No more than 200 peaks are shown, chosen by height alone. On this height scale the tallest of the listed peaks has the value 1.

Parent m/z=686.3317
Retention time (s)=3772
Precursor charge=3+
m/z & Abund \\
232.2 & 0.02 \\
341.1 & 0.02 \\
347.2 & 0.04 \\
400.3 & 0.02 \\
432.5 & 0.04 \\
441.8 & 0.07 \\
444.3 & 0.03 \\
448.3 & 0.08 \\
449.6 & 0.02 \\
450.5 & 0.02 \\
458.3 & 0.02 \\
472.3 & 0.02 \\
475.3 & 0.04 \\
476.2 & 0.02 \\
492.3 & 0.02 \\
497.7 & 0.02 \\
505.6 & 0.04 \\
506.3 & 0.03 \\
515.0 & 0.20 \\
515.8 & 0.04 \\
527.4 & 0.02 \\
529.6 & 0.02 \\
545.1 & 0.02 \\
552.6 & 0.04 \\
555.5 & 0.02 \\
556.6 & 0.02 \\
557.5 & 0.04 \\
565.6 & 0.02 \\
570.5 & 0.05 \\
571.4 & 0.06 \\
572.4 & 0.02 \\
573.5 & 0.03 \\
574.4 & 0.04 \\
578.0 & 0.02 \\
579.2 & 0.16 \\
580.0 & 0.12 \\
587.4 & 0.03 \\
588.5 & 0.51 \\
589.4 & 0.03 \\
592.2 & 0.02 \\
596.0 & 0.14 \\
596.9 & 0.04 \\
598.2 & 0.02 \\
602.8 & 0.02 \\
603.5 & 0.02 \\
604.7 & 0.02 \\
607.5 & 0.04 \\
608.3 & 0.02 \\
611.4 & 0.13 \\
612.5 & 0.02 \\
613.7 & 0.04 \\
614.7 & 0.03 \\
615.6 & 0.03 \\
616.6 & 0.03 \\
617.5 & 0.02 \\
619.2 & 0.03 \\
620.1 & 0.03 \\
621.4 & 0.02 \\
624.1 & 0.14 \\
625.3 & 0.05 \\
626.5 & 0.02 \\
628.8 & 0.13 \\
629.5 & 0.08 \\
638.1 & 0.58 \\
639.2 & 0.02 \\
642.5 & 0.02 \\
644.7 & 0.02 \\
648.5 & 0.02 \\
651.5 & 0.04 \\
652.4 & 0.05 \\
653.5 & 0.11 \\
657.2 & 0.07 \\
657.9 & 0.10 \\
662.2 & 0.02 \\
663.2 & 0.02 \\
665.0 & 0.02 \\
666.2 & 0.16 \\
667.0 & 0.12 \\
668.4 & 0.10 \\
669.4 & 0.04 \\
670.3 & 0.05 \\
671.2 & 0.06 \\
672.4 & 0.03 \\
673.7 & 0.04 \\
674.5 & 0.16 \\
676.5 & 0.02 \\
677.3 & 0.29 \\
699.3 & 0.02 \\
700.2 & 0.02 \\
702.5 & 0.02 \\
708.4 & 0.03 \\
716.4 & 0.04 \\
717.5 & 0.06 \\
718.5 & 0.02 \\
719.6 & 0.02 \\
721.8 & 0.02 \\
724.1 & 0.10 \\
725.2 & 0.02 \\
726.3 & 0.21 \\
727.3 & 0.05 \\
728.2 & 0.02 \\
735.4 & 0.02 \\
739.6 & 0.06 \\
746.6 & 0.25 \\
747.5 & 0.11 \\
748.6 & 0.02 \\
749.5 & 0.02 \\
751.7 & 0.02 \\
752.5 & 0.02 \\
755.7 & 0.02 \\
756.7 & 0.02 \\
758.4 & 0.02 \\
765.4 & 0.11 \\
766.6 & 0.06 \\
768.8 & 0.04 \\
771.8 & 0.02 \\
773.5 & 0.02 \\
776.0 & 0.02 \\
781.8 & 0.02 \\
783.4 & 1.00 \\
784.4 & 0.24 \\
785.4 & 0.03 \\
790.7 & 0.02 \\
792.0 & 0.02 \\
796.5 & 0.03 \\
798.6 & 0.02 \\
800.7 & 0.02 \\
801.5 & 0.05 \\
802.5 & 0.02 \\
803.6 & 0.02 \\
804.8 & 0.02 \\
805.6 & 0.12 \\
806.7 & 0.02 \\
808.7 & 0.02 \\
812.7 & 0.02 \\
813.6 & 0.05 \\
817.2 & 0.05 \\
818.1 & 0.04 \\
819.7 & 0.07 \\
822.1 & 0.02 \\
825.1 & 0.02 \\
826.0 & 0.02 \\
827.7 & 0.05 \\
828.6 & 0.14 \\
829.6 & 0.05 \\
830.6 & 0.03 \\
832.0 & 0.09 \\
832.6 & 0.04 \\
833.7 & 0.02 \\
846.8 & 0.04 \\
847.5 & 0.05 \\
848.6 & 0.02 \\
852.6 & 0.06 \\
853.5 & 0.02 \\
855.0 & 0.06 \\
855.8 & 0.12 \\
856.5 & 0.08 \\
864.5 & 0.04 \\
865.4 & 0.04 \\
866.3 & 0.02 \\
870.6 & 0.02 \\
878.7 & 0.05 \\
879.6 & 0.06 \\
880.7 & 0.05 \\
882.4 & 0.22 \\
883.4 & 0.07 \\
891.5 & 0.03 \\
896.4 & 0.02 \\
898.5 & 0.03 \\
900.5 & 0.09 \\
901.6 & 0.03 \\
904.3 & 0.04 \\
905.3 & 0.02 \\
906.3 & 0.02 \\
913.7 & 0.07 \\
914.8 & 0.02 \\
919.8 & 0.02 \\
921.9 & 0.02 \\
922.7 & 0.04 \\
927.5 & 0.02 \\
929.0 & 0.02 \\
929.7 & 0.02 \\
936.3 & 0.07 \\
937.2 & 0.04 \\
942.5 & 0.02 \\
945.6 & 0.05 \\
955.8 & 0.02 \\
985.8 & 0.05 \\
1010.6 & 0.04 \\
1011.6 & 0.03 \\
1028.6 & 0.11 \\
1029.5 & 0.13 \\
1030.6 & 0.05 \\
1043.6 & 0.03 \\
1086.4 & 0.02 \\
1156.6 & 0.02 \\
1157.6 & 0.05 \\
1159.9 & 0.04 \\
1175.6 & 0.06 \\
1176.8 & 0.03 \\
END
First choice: ETVKEDVVQFVGDYTDGR
Reliability: secure, 99%
Monoisotopic mass: 2055.9749 Da; Error: -0.8 ppm; Intensity explained: 39%; Bonds covered: 11 of 17; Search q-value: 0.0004; Observed mass: 2055.973 Da; Order taken from the database: E1-E5, D16-R18
Fragment matches: 347.2 is y3 | 448.3 is y4 | 515.0 is b9^2 | 579.2 is y10^2 or b10-H2O^2 | 587.4 is b5 | 588.5 is b10^2 | 611.4 is y5 | 612.5 is y5 M+1 | 628.8 is y11^2 | 638.1 is b11^2 | 666.2 is b12^2 | 702.5 is b6 | 724.1 is b13^2 | 726.3 is y6 | 727.3 is y6 M+1 | 765.4 is y7-H2O | 783.4 is y7 | 801.5 is b7 | 802.5 is b7 M+1 | 805.6 is b14^2 | 882.4 is y8 | 883.4 is y8 M+1 | 900.5 is b8 | 901.6 is b8 M+1 | 1028.6 is b9 | 1029.5 is y9 | 1030.6 is y9 M+1 | 1175.6 is b10 | 1176.8 is b10 M+1

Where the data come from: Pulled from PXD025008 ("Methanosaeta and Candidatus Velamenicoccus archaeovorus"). Sample details: run type: fraction series; organism: Methanosaeta and Candidatus Velamenicoccus archaeovorus (enrichment culture); material: cells; medium: methanogenic medium with limonene as carbon source; fraction: gel slice 10. Enzyme: trypsin. For these measurements the instrument was LTQ Orbitrap Velos and fragmentation was done by CID. Fragment masses are of low resolution, good to about 0.5 m/z.